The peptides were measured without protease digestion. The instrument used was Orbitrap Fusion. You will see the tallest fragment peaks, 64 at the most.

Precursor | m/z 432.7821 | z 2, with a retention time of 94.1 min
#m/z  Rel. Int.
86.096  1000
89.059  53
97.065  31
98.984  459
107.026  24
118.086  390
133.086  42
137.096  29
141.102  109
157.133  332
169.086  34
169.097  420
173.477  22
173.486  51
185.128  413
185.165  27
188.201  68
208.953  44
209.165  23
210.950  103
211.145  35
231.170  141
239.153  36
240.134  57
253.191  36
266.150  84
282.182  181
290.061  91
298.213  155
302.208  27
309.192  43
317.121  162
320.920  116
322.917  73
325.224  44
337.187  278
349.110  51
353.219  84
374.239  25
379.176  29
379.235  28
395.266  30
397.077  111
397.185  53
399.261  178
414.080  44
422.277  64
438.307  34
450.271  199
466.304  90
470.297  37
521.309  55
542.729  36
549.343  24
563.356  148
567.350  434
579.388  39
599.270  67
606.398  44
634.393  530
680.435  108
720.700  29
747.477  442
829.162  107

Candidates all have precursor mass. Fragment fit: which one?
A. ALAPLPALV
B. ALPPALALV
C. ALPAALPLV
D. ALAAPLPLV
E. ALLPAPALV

E
Compare the matched b and y ions: 11 for A, 11 for B, 8 for C, 6 for D and 14 for E.

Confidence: 99%
Matched peaks:
- immonium L/I, 86.096
- y1, 118.086
- internal PA-CO, 141.102
- a2, 157.133
- internal PA, 169.097
- b2, 185.128
- internal LP, 211.145
- y2, 231.170
- internal APA, 240.134
- internal PAP, 266.150
- internal LPA, 282.182
- b3, 298.213
- y3, 302.208
- internal PAPA, 337.187
- internal APAL, 353.219
- internal LPAP, 379.235
- b4, 395.266
- y4, 399.261
- a5, 438.307
- internal PAPAL, 450.271
- b5, 466.304
- y5, 470.297
- b6, 563.356
- y6, 567.350
- a7, 606.398
- b7, 634.393
- y7, 680.435
- b8, 747.477